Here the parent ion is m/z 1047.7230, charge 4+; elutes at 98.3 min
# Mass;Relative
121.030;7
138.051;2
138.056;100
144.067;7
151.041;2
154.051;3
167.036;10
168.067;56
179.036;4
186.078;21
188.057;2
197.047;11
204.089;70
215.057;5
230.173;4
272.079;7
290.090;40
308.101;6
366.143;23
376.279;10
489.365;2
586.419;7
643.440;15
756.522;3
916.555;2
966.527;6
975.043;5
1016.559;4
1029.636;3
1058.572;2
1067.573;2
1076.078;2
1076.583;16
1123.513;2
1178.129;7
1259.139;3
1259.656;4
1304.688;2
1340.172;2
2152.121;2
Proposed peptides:
1. (+229.16)-NSTLC(+57.02)DLC(+57.02)IGPLK(+229.16) plus an N-glycan near 2239 Da; its composition is open (confidence 0.90)
Marked peaks:
138.056 → ox HexNAc fragment
144.067 → ox HexNAc fragment
168.067 → ox HexNAc-2H2O
186.078 → ox HexNAc-H2O
204.089 → ox HexNAc
230.173 → tag ion
366.143 → ox HexHexNAc
376.279 → y(1)
489.365 → y(2)
586.419 → y(3)
643.440 → y(4)
756.522 → y(5)
916.555 → y(6)
975.043 → Y0++
1029.636 → y(7)
1076.583 → Y1++
1178.129 → Y2++
1259.139 → Y3++
1304.688 → y(9)
1340.172 → Y4++
2152.121 → Y1

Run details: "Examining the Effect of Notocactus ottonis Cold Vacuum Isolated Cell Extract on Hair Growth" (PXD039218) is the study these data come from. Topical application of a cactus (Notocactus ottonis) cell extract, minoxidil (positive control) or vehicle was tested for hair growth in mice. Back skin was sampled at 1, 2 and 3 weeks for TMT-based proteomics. Experimental condition: organism: Mus musculus; material: skin; treatment: vehicle (propylene glycol, ethanol, water); time: 1 week; fraction: 4. Proteins were digested with trypsin. The measurements used Q Exactive as the mass spectrometer and HCD for fragmentation.